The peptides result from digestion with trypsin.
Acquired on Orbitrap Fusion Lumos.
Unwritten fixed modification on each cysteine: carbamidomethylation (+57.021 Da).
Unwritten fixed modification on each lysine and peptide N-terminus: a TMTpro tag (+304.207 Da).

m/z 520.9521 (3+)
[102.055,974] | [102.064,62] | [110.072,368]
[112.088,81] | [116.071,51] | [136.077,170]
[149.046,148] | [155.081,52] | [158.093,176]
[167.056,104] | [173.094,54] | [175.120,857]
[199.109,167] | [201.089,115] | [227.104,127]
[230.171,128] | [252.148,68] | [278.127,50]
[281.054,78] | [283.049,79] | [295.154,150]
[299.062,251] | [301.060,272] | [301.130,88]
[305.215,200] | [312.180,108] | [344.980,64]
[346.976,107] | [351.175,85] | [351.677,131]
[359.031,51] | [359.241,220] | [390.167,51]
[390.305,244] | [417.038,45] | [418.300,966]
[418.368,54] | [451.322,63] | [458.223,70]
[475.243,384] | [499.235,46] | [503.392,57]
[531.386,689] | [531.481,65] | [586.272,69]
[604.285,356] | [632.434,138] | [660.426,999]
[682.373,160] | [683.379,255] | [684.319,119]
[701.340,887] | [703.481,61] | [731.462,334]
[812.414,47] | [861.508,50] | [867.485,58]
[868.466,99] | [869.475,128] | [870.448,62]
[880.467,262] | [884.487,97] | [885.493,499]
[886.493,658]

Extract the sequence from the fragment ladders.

The 3+ precursor at m/z 520.9521 corresponds to a neutral mass of 1559.834 Da.

In the y series, reading runs from the C-terminus and begins at water plus a proton (19.018):
y1 175.120: +156.102 = R
y2 312.180: +137.060 = H
y3 475.243: +163.063 = Y
y4 604.285: +129.042 = E
y5 701.340: +97.055 = P
How far from the last y ion to MH+? 859.50 = residues not identified by this step

b ions, from the N-terminus, starting at a proton (1.007):
b1 418.300: +417.293 = L/I with the terminal +304.21
b2 531.386: +113.086 = L/I
b3 660.426: +129.040 = E
b4 731.462: +71.036 = A

Given the precursor mass, the b ion at 731.462 and the y ion at 701.340 break bonds that are 129.05 apart: E

Match: LLEAEPEYHR, calculated mass 1559.827 Da. Caveat: nothing in these steps tells L from I.

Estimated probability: 99%
Matched peaks: immonium E (102.055); immonium H (110.072); immonium R-NH3 (112.088); immonium Y (136.077); y1-NH3 (158.093); internal-EA-CO (173.094); y1 (175.120); internal-EP-CO (199.109); internal-EA (201.089); internal-EP (227.104); y2-NH3 (295.154); internal-YH (301.130); whole tag (305.215); y2 (312.180); y5^2 (351.175); internal-PEY (390.167); a1 (390.305); b1 (418.300); y3-NH3 (458.223); y3 (475.243); a2 (503.392); b2 (531.386); y4-H2O (586.272); y4 (604.285); a3 (632.434); b3 (660.426); y5-NH3 (684.319); y5 (701.340); b4 (731.462)